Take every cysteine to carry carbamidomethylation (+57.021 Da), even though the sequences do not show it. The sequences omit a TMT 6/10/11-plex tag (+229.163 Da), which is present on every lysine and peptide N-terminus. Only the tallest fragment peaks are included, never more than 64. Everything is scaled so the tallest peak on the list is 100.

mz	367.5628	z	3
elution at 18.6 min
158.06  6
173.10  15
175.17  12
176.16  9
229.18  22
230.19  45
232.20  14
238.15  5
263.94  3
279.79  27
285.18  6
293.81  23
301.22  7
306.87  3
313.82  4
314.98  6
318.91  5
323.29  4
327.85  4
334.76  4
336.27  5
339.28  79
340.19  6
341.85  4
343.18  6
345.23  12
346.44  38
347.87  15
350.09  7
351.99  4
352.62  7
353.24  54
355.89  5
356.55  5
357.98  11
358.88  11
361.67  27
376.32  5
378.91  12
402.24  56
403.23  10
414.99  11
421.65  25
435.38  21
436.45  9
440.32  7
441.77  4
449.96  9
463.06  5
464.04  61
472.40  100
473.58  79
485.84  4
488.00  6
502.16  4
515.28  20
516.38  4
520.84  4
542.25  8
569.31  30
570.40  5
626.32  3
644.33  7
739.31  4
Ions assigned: 464.04 [b7++], 402.24 [y4], 569.31 [b3-NH3], 361.67 [precursor-H2O+++], 293.81 [b3++], 229.18 [b2++], 435.38 [b6++], 515.28 [y5], 173.10 [y3++], 232.20 [y2], 175.17 [y1], 378.91 [b5++], 345.23 [y3], 403.23 [y4 M+1], 440.32 [b2-NH3], 644.33 [y6], 301.22 [b1], 158.06 [y1-NH3], 570.40 [b3-NH3 M+1], 516.38 [y5 M+1]
Best hit: ARELGLGR
Confidence in the match: 99%
Chemical formula: C44[13C]4H86N15[15N]O13
Monoisotopic mass: 1099.6665 Da
Error: +0.1 ppm
Intensity explained: 36%
Bonds covered: 7 of 7
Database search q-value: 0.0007
Protein: Calpain-1 catalytic subunit (CAPN1, P07384)
Location: 23-30
Taxon: Homo sapiens
Observed mass: 1099.667 Da

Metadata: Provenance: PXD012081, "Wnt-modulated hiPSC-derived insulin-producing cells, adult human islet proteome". Origin (species): Homo sapiens. Recorded for this sample: run type: fraction series; material: hiPSC-derived pancreatic endocrine cells and adult pancreatic islets (mixed in TMT pool); extract: basic pH reversed-phase peptide fraction. The digest was prepared with trypsin. MS2 spectra: CID, acquired on Orbitrap Fusion. MS2 resolution: low (0.5 m/z tolerance).